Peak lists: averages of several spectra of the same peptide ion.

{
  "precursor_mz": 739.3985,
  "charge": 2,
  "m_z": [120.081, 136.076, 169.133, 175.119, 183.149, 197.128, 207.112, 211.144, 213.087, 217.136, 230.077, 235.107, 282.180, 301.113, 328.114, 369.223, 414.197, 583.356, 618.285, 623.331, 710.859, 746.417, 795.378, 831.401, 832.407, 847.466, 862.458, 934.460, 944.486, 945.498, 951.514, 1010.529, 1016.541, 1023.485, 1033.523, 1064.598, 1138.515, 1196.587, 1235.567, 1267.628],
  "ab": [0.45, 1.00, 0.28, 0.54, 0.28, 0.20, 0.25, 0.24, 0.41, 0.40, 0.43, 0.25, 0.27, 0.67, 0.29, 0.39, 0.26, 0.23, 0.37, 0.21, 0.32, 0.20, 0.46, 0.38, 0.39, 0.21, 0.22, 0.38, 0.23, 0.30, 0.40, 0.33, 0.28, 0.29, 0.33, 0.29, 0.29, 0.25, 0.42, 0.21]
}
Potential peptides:
#1 DNALILQTDFSLK [probable]
PTMs: none; Calculated monoisotopic mass: 1476.7824 Da; Backbone bonds with an ion: 4 of 12; Stretches of unproven order: D1-N2, L6-K13
Identified fragments: 301.113 -> b3+; 120.081 -> F immonium; 230.077 -> b2+; 951.514 -> y8+; 1064.598 -> y9+; 414.197 -> b4+

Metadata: Species sampled: Escherichia coli. Fragment ions were generated by HCD.